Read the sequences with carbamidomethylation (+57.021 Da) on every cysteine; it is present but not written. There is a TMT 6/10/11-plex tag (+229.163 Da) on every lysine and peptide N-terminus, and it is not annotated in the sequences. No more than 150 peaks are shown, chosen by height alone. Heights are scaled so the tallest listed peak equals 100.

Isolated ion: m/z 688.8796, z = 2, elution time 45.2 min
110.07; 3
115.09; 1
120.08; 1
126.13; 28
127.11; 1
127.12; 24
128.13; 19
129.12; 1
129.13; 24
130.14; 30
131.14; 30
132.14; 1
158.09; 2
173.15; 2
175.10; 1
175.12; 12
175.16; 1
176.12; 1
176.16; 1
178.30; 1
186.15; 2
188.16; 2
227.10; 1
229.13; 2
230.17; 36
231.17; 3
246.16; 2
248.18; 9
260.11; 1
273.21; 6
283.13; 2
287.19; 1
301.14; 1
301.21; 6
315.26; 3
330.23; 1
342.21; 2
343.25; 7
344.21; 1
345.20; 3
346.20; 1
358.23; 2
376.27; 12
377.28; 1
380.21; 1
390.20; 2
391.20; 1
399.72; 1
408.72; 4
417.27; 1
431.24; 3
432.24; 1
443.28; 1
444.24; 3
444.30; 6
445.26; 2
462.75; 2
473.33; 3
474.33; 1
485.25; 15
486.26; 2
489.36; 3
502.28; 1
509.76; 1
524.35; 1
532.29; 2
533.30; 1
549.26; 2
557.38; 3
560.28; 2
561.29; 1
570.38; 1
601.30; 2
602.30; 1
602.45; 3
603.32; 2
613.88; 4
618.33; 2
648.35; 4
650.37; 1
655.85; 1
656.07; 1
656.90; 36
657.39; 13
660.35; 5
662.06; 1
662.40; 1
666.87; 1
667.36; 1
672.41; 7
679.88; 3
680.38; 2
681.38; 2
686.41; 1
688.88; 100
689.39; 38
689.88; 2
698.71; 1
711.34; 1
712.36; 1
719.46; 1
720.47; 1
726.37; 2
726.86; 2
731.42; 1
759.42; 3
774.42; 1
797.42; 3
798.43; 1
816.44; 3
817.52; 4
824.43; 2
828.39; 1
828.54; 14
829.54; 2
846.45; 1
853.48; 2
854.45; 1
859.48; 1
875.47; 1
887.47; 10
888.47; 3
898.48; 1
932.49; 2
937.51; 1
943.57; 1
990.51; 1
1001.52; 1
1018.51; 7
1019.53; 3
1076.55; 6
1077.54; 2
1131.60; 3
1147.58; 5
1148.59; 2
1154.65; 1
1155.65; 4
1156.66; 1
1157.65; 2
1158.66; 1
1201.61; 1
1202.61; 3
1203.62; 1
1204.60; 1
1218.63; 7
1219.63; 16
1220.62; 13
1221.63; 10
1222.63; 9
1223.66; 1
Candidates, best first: {"AGSGTGVGAMLAR": "99%"}
PTMs: only the fixed ones
Monoisotopic mass: 1375.7445 Da
Precursor error: +0.1 ppm
Explained intensity: 51%
Bond coverage: 12 of 12
Residues whose order the peaks leave open: none
Matched peaks:
- reporter, 126.13
- reporter, 127.12
- reporter, 128.13
- reporter, 129.13
- reporter, 130.14
- reporter, 131.14
- reporter isotope, 132.14
- y1-NH3, 158.09
- y1, 175.12
- y1 isotope, 176.12
- y2-NH3, 229.13
- whole tag, 230.17
- whole tag isotope, 231.17
- y2, 246.16
- GAM internal, 260.11
- a1, 273.21
- b1, 301.21
- a2, 330.23
- y3-NH3, 342.21
- b2, 358.23
- a3, 417.27
- b3, 445.26
- b4, 502.28
- y6, 618.33
- b6, 660.35
- precursor-H2O++, 679.88
- precursor-H2O++ isotope, 680.38
- precursor++, 688.88
- a7, 731.42
- b7, 759.42
- y8, 774.42
- b8, 816.44
- a9, 859.48
- y9, 875.47
- b9, 887.47
- y10, 932.49
- y11-H2O, 1001.52
- b10, 1018.51
- b10 isotope, 1019.53
- y12, 1076.55
- y12 isotope, 1077.54
- b11, 1131.60

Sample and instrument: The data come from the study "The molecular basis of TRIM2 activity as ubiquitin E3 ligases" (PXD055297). Species in the dataset: Homo sapiens and Mus musculus. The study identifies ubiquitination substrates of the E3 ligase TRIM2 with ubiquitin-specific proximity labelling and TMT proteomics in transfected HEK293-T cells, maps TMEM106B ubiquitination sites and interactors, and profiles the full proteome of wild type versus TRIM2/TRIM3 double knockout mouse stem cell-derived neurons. Sample conditions: method: TMT isobaric labelling, high pH reversed-phase fractionation, nanoLC-MS/MS DDA; fraction: fraction 11. Digested with trypsin. Ions fragmented via HCD.